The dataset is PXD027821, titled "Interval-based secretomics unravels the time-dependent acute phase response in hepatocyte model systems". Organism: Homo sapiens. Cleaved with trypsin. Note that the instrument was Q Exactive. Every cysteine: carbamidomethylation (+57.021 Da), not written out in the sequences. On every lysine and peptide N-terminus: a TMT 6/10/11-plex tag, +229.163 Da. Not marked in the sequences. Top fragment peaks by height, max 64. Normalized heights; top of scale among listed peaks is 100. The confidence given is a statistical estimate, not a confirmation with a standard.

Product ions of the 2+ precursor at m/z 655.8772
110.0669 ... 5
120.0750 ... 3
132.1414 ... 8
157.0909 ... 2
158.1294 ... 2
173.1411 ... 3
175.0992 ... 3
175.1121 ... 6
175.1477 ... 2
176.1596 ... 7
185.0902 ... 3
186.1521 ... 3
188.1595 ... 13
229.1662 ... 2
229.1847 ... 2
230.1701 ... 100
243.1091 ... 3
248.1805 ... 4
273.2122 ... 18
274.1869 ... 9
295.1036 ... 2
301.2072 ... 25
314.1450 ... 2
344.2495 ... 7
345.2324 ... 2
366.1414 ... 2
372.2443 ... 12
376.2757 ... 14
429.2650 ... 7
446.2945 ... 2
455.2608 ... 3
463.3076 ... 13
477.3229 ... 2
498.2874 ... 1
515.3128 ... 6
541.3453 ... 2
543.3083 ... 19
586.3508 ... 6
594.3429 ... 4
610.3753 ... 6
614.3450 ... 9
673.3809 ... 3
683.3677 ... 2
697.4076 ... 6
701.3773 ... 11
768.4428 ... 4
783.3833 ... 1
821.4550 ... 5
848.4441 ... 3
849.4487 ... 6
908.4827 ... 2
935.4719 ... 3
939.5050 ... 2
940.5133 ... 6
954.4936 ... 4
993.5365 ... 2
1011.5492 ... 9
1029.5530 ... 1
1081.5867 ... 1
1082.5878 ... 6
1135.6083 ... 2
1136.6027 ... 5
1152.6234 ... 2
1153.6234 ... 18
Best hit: AAGNASFSK, confident
Modifications: only the fixed ones; Elemental formula: C52[13C]8H97N13[15N]2O17; Calculated mass: 1309.7396 Da; Precursor error: +0.2 ppm; Share of listed intensity explained: 63%; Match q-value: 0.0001; From protein: Histone deacetylase complex subunit SAP30 (SAP30, O75446); Species: Homo sapiens; Observed mass: 1309.740 Da; Order taken from the database: none
Fragment matches:
  376.28 y1
  463.31 y2
  610.38 y3
  697.41 y4
  768.44 y5
  939.51 y7
  301.21 b1
  372.24 b2
  429.27 b3
  543.31 b4
  614.35 b5
  701.38 b6
  848.44 b7
  935.47 b8
  683.37 b6-H2O
  273.21 a1
  344.25 a2
  515.31 a4
  586.35 a5
  673.38 a6
  243.11 int(AGN)
  314.15 int(AGNA)
  230.17 tag ion